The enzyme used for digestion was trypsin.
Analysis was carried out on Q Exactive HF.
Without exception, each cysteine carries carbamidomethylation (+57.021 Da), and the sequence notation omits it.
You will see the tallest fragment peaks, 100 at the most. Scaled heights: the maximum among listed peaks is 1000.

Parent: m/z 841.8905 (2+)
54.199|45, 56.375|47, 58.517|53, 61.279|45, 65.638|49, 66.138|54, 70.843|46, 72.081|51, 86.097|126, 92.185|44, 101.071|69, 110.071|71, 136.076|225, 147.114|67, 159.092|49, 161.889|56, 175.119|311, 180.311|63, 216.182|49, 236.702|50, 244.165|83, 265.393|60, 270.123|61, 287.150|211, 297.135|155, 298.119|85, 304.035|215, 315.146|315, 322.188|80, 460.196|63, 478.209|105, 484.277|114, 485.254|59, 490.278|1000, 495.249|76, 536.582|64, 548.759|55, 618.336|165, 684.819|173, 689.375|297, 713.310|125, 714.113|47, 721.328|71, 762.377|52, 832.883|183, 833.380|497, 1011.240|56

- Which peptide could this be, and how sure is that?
    QWYESHYAQPAFR (almost certain, 99%)

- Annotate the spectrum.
  101.071 (a_1); 110.071 (immonium H); 136.076 (immonium Y); 159.092 (immonium W); 175.119 (y_1); 287.150 (a_2); 297.135 (b_2-H2O); 298.119 (b_2-NH3); 315.146 (b_2); 322.188 (y_2); 460.196 (b_3-H2O); 478.209 (b_3); 490.278 (y_4); 495.249 (y_8^2); 618.336 (y_5); 684.819 (y_11^2); 689.375 (y_6); 832.883 (prec-H2O^2); 833.380 (prec-NH3^2)

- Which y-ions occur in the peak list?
  y1, y2, y4, y5, y6, y8 and y11.

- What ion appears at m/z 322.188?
  The signal at m/z 322.188 is annotated y_2: the last 2 residues (FR), charge 1+.

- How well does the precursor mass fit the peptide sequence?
  Error +1.6 ppm vs. calculated m/z 841.8891.

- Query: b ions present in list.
  b2 and b3.